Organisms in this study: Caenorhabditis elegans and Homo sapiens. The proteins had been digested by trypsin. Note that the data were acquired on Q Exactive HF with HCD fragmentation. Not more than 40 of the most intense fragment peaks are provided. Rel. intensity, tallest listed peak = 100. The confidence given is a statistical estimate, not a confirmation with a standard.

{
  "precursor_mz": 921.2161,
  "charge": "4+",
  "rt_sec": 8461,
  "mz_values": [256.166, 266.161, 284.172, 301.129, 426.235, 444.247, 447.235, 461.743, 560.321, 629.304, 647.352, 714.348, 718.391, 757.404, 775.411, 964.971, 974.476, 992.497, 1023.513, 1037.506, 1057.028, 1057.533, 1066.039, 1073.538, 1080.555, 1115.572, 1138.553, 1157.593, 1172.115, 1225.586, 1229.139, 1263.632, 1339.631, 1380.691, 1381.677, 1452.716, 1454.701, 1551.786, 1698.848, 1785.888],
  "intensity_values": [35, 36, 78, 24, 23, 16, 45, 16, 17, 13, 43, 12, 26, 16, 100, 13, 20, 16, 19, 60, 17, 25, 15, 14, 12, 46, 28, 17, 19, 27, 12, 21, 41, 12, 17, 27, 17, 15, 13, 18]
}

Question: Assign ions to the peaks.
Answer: 775.411 = y7 | 284.172 = y2 | 1037.506 = y9 | 1115.572 = b21++ | 447.235 = y3 | 647.352 = y5 | 1339.631 = y12 | 266.161 = y2-H2O | 256.166 = b3 | 1138.553 = y10 | 1452.716 = y13 | 1225.586 = y11 | 718.391 = y6 | 1057.533 = b20-NH3++ | 301.129 = internal YH | 426.235 = b5-H2O | 1172.115 = b22++ | 1785.888 = y16 | 1157.593 = b12 | 560.321 = y4 | 1057.028 = b20-H2O++ | 444.247 = b5 | 992.497 = b19++ | 461.743 = y8++ | 757.404 = y7-H2O | 1551.786 = y14 | 1066.039 = b20++ | 1698.848 = y15 | 1229.139 = b23++ | 1380.691 = b26++

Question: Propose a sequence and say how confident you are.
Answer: {"LAATSLAFGHSTPQYTLHSFVINSTDFGASLYHK": "99%"}